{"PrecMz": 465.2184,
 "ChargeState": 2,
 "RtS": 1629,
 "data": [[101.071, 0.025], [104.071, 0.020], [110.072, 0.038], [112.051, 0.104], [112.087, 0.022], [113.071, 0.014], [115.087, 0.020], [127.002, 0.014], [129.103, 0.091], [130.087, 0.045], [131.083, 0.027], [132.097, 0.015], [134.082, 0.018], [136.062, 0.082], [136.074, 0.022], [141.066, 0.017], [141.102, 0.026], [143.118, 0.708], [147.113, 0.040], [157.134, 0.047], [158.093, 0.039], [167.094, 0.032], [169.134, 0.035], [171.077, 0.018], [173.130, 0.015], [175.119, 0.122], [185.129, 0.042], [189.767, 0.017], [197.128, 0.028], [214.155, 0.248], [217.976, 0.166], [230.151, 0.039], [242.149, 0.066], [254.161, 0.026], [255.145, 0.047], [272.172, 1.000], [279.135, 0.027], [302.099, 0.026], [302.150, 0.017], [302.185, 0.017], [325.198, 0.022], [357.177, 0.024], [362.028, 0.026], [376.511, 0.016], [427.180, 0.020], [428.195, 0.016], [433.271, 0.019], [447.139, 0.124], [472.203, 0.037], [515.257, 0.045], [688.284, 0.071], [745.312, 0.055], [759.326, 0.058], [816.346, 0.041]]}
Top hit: (+57.02)-IADDADPR
Confidence: fair
Close rivals: none found
Precursor neutral mass: 928.422 Da
Peak labels: 272.172 y2; 143.118 a1; 214.155 a2; 175.119 y1; 688.284 y6; 242.149 b2; 759.326 y7; 255.145 y2-NH3; 158.093 y1-NH3; 472.203 b4; 254.161 y2-H2O; 302.099 internal ADD; 357.177 b3; 112.087 Imm-R-NH3

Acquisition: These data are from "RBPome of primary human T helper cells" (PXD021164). The sample was taken from Homo sapiens. The sample: material: induced regulatory CD4+ T cells; treatment: UV crosslinking; extract: oligo-dT RNA interactome capture eluate, RNase treated. Digestion enzyme: trypsin. Fragment spectra were generated by HCD and measured on Q Exactive HF.